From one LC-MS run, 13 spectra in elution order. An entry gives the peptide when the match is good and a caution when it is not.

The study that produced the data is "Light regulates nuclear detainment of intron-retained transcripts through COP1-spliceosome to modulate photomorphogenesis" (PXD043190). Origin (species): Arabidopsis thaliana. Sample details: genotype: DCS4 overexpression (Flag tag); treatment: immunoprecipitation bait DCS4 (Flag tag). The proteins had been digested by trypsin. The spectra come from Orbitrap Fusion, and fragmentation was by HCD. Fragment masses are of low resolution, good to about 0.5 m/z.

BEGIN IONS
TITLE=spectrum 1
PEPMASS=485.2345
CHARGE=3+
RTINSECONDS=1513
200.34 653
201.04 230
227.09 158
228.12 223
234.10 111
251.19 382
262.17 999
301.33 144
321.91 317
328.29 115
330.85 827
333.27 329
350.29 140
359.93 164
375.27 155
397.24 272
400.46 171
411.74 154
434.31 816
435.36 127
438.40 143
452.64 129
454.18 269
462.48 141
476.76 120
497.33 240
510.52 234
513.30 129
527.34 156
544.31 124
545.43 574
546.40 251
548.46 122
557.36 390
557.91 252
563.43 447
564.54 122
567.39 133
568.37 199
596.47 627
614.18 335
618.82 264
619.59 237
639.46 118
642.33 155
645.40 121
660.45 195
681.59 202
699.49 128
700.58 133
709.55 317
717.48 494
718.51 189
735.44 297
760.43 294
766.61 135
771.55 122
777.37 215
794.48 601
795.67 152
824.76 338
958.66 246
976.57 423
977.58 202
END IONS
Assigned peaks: 262.17 = y2, 330.85 = y6++, 434.31 = y4, 200.34 = a2, 794.48 = b8, 717.48 = y7, 563.43 = y5, 976.57 = y10, 557.36 = y11++, 614.18 = y12++, 333.27 = y3, 228.12 = b2, 977.58 = y10 iso1, 660.45 = y6, 718.51 = y7 iso1, 795.67 = b8 iso1, 435.36 = y4 iso1, 564.54 = y5 iso1
Suggested sequence: NIIHGSDGPETAKD
Assignment confidence: 99%
Elemental formula: C60H96N18O24; Neutral mass: 1452.682 Da

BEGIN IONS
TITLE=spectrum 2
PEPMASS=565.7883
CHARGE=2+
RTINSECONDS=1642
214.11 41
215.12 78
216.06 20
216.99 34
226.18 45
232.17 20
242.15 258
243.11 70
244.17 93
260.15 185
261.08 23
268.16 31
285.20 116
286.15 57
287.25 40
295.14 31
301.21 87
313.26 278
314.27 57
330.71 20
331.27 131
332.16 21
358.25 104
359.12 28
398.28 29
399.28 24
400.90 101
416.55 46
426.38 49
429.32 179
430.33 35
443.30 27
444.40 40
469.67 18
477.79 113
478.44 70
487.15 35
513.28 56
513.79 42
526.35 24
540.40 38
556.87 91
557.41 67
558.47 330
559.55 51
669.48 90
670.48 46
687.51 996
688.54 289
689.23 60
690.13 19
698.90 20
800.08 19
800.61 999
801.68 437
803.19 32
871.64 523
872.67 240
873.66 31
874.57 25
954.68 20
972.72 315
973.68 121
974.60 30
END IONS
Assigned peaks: 800.61 = y8, 687.51 = y7, 871.64 = y9, 801.68 = y8 iso1, 558.47 = y6, 972.72 = y10, 688.54 = y7 iso1, 313.26 = b4-H2O, 242.15 = b3-H2O, 872.67 = y9 iso1, 260.15 = b3, 429.32 = y5, 331.27 = b4, 973.68 = y10 iso1, 358.25 = y4, 400.90 = y8++, 244.17 = y2, 556.87 = prec-H2O++, 669.48 = y7-H2O, 301.21 = y3, 559.55 = y6 iso1, 426.38 = b5-H2O, 226.18 = y2-H2O, 444.40 = b5, 540.40 = y6-H2O, 430.33 = y5 iso1, 359.12 = y4 iso1, 954.68 = y10-H2O, 232.17 = a3
Suggested sequence: SATAIEEAGGPK
Assignment confidence: 99%
Elemental formula: C47H79N13O19; Neutral mass: 1129.562 Da

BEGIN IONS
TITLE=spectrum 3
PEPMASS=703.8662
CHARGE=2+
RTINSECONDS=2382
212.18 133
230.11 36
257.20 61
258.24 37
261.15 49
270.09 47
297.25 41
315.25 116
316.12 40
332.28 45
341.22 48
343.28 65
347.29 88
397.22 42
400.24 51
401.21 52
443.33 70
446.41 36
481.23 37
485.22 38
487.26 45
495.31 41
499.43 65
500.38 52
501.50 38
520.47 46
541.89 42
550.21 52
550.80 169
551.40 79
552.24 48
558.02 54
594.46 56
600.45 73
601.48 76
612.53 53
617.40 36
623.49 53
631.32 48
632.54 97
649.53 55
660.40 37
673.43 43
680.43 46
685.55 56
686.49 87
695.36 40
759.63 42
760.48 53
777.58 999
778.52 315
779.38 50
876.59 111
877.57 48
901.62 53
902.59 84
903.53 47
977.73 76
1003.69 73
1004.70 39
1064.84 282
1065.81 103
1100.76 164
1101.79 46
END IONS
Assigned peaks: 777.58 = y8, 778.52 = y8 iso1, 1064.84 = y11, 212.18 = b3-H2O, 315.25 = y3-NH3 or a4, 876.59 = y9, 1065.81 = y11 iso1, 977.73 = y10, 343.28 = b4, 623.49 = y6, 612.53 = b7-H2O, 760.48 = y8-NH3, 877.57 = y9 iso1, 680.43 = y7, 332.28 = y3, 759.63 = y8-H2O
Suggested sequence: ATGISTVPGSGFGQK
Assignment confidence: 99%
Elemental formula: C61H99N17O21; Neutral mass: 1405.718 Da

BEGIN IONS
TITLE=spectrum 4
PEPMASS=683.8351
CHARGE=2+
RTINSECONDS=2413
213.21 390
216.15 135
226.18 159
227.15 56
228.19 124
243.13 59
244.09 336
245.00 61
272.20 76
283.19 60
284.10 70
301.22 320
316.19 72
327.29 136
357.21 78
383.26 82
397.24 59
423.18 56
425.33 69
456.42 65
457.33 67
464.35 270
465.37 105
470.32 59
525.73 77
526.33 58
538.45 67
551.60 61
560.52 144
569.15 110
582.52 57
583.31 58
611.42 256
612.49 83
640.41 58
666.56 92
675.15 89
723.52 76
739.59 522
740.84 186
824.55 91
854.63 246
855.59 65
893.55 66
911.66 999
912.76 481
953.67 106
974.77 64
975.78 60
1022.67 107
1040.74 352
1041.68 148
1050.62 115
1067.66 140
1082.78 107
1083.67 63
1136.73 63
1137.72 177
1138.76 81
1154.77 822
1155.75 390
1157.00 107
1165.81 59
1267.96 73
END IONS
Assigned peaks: 911.66 = y9, 1154.77 = y11, 739.59 = y7, 912.76 = y9 iso1, 213.21 = b2, 1155.75 = y11 iso1, 1040.74 = y10, 244.09 = y2, 301.22 = y3, 464.35 = y4, 611.42 = y5, 854.63 = y8, 1137.72 = y11-NH3, 226.18 = y2-H2O, 1041.68 = y10 iso1, 327.29 = b3, 1022.67 = y10-H2O, 465.37 = y4 iso1, 675.15 = prec-H2O++, 612.49 = y5 iso1, 1138.76 = y11-NH3 iso1, 893.55 = y9-H2O, 855.59 = y8 iso1, 1136.73 = y11-H2O, 283.19 = y3-H2O
Suggested sequence: VLNEGDGAFYGPK
Assignment confidence: 99%
Elemental formula: C62H91N15O20; Neutral mass: 1365.656 Da

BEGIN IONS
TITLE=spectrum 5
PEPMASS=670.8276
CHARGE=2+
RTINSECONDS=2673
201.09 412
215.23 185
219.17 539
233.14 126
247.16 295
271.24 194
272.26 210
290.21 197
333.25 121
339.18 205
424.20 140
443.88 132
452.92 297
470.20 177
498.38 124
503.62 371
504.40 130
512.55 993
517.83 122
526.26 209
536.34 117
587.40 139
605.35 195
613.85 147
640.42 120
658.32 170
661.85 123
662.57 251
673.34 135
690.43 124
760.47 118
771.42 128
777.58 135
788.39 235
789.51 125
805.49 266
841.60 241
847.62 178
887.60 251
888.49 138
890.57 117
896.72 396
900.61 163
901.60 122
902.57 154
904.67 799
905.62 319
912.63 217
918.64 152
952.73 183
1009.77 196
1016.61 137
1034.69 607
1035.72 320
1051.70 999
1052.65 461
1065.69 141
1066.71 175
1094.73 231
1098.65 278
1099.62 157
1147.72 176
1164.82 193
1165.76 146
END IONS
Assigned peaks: 1051.70 = b9, 904.67 = b8, 1034.69 = b9-NH3, 219.17 = a2, 1052.65 = b9 iso1, 1035.72 = b9-NH3 iso1, 905.62 = b8 iso1, 247.16 = b2, 887.60 = b8-NH3, 1094.73 = y10, 272.26 = y3-H2O, 290.21 = y3, 605.35 = b5, 1164.82 = b10, 847.62 = b7, 1147.72 = b10-NH3, 1165.76 = b10 iso1, 587.40 = b5-H2O, 888.49 = b8-NH3 iso1
Suggested sequence: VFDKDQNGFISA
Assignment confidence: 95%
Elemental formula: C60H89N15O20; Neutral mass: 1339.641 Da

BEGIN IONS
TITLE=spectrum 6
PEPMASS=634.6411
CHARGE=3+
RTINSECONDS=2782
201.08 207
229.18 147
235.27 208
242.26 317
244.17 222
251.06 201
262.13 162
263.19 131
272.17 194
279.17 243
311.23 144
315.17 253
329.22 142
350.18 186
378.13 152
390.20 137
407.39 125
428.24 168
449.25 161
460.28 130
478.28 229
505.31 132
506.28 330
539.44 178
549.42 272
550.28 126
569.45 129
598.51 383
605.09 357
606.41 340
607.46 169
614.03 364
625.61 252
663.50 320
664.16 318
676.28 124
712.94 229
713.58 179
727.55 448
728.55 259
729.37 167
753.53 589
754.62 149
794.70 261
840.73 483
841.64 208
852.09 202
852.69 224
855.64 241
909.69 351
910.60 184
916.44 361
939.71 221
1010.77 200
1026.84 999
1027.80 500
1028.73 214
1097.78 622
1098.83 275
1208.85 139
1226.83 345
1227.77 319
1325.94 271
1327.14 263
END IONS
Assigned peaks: 1097.78 = y10, 753.53 = y6, 614.03 = y11++, 916.44 = y17++, 909.69 = y8, 1226.83 = y11, 606.41 = y5, 663.50 = y12++, 1227.77 = y11 iso1, 1098.83 = y10 iso1, 549.42 = y10++ or a6, 1325.94 = y12, 1327.14 = y12 iso1, 794.70 = y14++, 478.28 = b5, 712.94 = y13++, 852.69 = y7, 852.09 = y15++, 1010.77 = y9, 910.60 = y8 iso1, 607.46 = y5 iso1, 754.62 = y6 iso1, 505.31 = y4, 460.28 = b5-H2O
Suggested sequence: AGADYVVESTGVFTDKDK
Assignment confidence: 99%
Elemental formula: C83H128N20O31; Neutral mass: 1900.901 Da

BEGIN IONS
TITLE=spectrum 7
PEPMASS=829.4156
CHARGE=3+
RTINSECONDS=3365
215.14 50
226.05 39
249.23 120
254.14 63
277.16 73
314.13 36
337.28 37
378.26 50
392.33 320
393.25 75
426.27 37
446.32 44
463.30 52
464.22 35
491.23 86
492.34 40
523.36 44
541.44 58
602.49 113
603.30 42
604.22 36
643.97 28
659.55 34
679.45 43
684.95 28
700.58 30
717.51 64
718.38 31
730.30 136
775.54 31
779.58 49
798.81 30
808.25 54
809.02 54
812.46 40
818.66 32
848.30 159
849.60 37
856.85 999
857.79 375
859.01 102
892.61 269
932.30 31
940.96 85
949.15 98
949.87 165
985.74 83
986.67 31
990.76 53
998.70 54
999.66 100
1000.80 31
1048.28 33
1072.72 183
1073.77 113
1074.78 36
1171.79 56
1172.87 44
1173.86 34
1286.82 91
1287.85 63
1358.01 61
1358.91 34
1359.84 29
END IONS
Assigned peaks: 856.85 = y17++, 392.33 = b3, 1072.72 = y10, 848.30 = y8 or y17-NH3++, 730.30 = y14++, 249.23 = a2, 602.49 = y6, 1073.77 = y10 iso1, 949.15 = y19++, 1286.82 = y12, 491.23 = b4, 985.74 = y9, 393.25 = b3 iso1, 277.16 = b2, 717.51 = y7, 1287.85 = y12 iso1, 1171.79 = y11, 998.70 = y20++, 808.25 = y16++, 779.58 = y15++, 1172.87 = y11 iso1, 679.45 = y13++, 603.30 = y6 iso1, 1048.28 = y21++, 775.54 = b7, 718.38 = y7 iso1, 986.67 = y9 iso1, 700.58 = y7-NH3, 643.97 = y12++
Suggested sequence: LYDVVNAPGVTADVSHMDTGAVVR
Assignment confidence: 99%
Elemental formula: C107H172N30O36S; Neutral mass: 2485.225 Da

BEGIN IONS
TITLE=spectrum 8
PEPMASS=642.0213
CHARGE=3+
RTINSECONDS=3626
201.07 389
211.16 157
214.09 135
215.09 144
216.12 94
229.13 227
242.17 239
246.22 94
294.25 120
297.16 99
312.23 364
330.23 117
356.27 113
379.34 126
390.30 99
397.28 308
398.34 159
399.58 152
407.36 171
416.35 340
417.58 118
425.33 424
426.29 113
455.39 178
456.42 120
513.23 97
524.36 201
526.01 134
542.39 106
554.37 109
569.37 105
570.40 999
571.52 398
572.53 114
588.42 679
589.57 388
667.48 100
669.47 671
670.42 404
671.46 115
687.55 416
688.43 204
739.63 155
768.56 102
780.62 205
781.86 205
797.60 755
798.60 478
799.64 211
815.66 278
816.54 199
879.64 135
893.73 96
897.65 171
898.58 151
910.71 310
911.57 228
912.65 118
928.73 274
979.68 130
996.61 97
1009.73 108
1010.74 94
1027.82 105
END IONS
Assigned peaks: 588.42 = y6, 425.33 = b4-H2O, 687.55 = y7, 201.07 = a2, 312.23 = b3-H2O, 416.35 = y4, 815.66 = y8, 928.73 = y9, 688.43 = y7 iso1, 524.36 = b5-H2O, 897.65 = b9, 211.16 = b2-H2O, 330.23 = b3, 426.29 = b4-H2O iso1, 542.39 = b5, 1027.82 = y10, 996.61 = b10, 246.22 = y2
Suggested sequence: EVTIVNTGT(-18.01)VLQVGDGIAR
Assignment confidence: 50%
Runners-up: EVTIVNT(-18.01)GTVLQVGDGIAR (prob. 20%); EVTIVNTGTVLQVGD(-18.01)GIAR (prob. 10%)
Positional isomers that this scan does not fully resolve.
Neutral mass: 1923.042 Da

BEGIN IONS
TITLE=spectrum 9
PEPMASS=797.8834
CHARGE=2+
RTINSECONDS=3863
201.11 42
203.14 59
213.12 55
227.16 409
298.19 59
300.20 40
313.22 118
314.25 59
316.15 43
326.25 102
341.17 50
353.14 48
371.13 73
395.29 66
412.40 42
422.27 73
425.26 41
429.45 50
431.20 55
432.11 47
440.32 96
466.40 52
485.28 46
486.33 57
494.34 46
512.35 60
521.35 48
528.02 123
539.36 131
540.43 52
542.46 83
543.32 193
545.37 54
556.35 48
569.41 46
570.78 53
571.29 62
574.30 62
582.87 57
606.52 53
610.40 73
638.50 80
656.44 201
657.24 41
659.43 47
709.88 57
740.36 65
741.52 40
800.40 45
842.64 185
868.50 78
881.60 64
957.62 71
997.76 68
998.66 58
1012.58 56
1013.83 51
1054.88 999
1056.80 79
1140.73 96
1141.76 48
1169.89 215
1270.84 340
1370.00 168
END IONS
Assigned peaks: 539.36 = b6, 313.22 = y2, 440.32 = b5, 1140.73 = b13, 638.50 = b7, 868.50 = y9-H2O, 610.40 = a7, 422.27 = b5-H2O, 957.62 = y10, 881.60 = b10, 512.35 = y5, 1012.58 = b11, 540.43 = b6 iso1, 341.17 = b4, 1141.76 = b13 iso1, 521.35 = b6-H2O, 494.34 = y5-H2O, 412.40 = a5
Suggested sequence: VSGPVVVADGMAGAAMY
Assignment confidence: 90%
Elemental formula: C69H111N17O22S2; Neutral mass: 1593.752 Da

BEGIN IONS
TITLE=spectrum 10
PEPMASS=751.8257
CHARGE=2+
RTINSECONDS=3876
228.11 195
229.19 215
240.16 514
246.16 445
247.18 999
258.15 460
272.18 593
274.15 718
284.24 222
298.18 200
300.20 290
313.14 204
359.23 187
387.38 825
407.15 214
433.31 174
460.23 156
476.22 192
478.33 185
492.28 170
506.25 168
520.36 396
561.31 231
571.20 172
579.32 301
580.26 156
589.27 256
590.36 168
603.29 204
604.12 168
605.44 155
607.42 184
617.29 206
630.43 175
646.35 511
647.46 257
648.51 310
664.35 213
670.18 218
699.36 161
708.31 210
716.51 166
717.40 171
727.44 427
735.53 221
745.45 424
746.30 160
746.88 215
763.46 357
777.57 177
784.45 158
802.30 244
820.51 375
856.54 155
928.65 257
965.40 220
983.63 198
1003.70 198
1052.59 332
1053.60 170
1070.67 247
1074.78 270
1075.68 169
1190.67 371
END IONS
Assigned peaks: 247.18 = y2, 387.38 = b3-H2O, 240.16 = b2-H2O, 646.35 = b6-H2O, 258.15 = b2, 745.45 = b7-H2O, 520.36 = y4, 820.51 = b8, 763.46 = b7, 1052.59 = b10-H2O, 579.32 = a5, 647.46 = b6-H2O iso1, 589.27 = b5-H2O, 1070.67 = b10, 802.30 = b8-H2O, 965.40 = b9-H2O, 229.19 = y2-H2O, 664.35 = b6, 983.63 = b9, 607.42 = b5, 433.31 = y3, 1053.60 = b10-H2O iso1, 492.28 = b4, 746.30 = b7-H2O iso1
Suggested sequence: EQFSDGVGYSWID
Assignment confidence: 99%
Elemental formula: C68H91N15O24; Neutral mass: 1501.637 Da

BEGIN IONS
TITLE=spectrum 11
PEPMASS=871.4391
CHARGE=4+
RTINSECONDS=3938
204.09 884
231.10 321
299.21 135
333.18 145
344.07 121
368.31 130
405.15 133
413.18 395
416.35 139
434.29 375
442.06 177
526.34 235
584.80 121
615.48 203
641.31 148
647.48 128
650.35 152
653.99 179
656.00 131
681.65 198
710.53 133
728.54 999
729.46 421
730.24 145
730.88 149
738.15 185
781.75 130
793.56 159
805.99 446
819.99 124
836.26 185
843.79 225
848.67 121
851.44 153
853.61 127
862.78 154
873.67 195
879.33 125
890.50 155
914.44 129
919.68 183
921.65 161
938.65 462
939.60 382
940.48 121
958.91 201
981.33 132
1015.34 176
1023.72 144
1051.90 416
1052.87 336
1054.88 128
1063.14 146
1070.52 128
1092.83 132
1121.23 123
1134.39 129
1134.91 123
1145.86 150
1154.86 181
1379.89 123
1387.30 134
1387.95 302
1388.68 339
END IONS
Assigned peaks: 728.54 = b7, 204.09 = y2, 938.65 = b9, 729.46 = b7 iso1, 1051.90 = b10, 413.18 = b8++, 434.29 = y4, 1052.87 = b10 iso1, 526.34 = b10++, 615.48 = b6, 921.65 = b9-NH3, 851.44 = y8-NH3, 1145.86 = b21++, 333.18 = y3, 1023.72 = a10, 1387.30 = b26++, 710.53 = b7-H2O or y6, 1092.83 = y20++, 368.31 = b4-H2O, 1379.89 = b13-NH3
Suggested sequence: KGSITQIPILTM(+15.99)PNDDITHPTPDLTGYITEGQ
Assignment confidence: 90%
Elemental formula: C152H244N38O53S; Neutral mass: 3481.727 Da

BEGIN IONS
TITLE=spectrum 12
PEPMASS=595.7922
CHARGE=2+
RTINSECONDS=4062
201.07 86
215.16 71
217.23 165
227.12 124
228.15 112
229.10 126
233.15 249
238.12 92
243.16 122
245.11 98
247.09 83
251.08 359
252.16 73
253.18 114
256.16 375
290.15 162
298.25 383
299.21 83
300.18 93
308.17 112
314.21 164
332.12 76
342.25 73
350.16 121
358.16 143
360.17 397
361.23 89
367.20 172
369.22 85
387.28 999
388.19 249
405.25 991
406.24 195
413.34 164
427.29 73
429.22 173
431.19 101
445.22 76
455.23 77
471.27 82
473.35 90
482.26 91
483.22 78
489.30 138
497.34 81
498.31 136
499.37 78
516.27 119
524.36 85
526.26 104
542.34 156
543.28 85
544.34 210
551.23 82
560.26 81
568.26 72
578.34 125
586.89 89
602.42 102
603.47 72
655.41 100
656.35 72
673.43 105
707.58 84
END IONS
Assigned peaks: 405.25 = y4, 298.25 = b3, 251.08 = y2, 233.15 = y2-H2O, 544.34 = b5, 406.24 = y4 iso1, 429.22 = b4, 290.15 = y3-H2O, 516.27 = y5-H2O or a5, 308.17 = y3, 526.26 = b5-H2O, 586.89 = prec-H2O++
Suggested sequence: AILMDLEPGTM
Assignment confidence: 98%
Elemental formula: C51H87N11O17S2; Neutral mass: 1189.570 Da

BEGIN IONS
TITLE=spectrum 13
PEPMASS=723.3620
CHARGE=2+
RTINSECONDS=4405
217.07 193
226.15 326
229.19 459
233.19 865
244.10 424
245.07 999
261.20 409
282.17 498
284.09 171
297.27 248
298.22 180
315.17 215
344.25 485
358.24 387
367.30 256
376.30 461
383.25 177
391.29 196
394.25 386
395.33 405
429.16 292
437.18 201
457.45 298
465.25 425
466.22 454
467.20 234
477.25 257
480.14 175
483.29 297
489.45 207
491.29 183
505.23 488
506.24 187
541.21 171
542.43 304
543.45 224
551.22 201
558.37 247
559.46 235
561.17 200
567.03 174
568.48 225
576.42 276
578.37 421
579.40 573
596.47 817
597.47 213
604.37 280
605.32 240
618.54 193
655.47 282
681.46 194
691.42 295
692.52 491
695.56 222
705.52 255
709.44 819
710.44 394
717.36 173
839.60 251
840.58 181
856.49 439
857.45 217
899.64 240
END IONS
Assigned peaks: 233.19 = y2, 709.44 = b7, 596.47 = b6, 466.22 = b5-NH3, 856.49 = b8, 465.25 = b5-H2O, 244.10 = b2, 578.37 = b6-H2O, 710.44 = b7 iso1, 394.25 = b4-H2O, 226.15 = b2-H2O, 483.29 = b5, 691.42 = b7-H2O, 477.25 = y4, 297.27 = b3-H2O, 857.45 = b8 iso1, 315.17 = b3, 597.47 = b6 iso1, 681.46 = a7
Suggested sequence: ENAPAIIFIDEVD
Assignment confidence: 99%
Elemental formula: C65H100N14O23; Neutral mass: 1444.709 Da